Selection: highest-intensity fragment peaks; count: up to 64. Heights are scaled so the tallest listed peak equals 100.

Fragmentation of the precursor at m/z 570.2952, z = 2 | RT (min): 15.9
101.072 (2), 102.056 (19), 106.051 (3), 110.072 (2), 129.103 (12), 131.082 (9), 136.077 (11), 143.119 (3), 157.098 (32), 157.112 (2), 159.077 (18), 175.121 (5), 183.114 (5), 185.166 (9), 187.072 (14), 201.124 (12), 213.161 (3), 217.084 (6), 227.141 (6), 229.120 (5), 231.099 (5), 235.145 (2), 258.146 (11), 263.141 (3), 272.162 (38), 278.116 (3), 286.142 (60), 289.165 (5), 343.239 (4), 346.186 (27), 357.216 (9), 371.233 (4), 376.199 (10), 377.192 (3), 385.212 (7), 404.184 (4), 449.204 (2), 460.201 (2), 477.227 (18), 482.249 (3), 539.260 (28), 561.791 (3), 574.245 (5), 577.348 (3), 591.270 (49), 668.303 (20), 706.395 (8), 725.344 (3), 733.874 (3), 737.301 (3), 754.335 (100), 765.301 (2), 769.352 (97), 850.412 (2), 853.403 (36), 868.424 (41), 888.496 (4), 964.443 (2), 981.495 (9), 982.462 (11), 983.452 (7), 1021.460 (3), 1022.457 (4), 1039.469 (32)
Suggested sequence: SALVTEYGSGR
Reliability: 90%
Calculated monoisotopic mass: 1138.5619 Da
Error: +12.3 ppm
Matched intensity: 36%
Bond coverage: 7 of 10
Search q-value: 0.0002
Stretches of unproven order: S1-A2, G8-G10
Ion assignments: 102.056 -> immonium E, 131.082 -> a2, 136.077 -> immonium Y, 159.077 -> b2, 175.121 -> y1, 272.162 -> b3, 371.233 -> b4, 376.199 -> y4, 482.249 -> y9-H2O++, 539.260 -> y5, 668.303 -> y6, 769.352 -> y7, 850.412 -> y8-H2O, 868.424 -> y8, 981.495 -> y9
Probably co-isolated: VGEVYNMGGGR, charge 2, m/z 569.77; its peaks: 157.098 -> b2, 286.142 -> b3, 289.165 -> y3, 346.186 -> y4, 385.212 -> b4, 477.227 -> y5, 591.270 -> y6, 754.335 -> y7, 853.403 -> y8, 1039.469 -> y10

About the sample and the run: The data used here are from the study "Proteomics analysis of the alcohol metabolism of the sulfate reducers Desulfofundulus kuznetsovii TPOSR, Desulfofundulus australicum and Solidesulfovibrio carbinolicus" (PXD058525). Digest: trypsin. For these measurements the instrument was Orbitrap Exploris 480 and fragmentation was done by HCD.